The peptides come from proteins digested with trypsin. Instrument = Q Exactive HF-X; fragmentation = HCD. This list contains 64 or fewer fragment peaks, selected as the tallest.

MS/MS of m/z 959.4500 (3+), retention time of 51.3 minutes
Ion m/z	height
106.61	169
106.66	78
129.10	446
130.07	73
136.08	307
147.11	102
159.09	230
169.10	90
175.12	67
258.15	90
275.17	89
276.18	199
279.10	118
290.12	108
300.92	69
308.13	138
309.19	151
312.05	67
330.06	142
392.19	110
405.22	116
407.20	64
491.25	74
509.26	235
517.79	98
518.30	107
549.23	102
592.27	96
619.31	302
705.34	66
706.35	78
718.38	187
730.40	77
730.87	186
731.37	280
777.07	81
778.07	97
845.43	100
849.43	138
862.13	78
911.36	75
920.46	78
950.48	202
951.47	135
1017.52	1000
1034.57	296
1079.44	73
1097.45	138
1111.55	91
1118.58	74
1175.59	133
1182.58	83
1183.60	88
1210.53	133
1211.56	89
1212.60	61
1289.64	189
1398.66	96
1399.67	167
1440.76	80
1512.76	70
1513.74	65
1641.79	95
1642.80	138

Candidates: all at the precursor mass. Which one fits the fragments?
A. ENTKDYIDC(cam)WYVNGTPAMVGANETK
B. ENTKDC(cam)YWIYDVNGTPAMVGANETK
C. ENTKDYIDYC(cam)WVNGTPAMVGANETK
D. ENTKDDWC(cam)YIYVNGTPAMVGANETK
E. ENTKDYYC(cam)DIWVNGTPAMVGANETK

Option B. The matched b and y ions number 10 for A, 14 for B, 10 for C, 10 for D and 10 for E.

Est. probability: 99%
Peaks accounted for: {"1017.52": "y10", "129.10": "y1-H2O", "136.08": "immonium Y", "619.31": "y6", "509.26": "y10 2+", "159.09": "immonium W", "1289.64": "y13", "718.38": "y7", "849.43": "y8", "1097.45": "b8", "1175.59": "y12", "1210.53": "b9", "392.19": "internal-IYD", "147.11": "y1", "549.23": "b8 2+", "920.46": "y9", "911.36": "b7", "1118.58": "y11", "491.25": "y4", "1079.44": "b8-H2O"}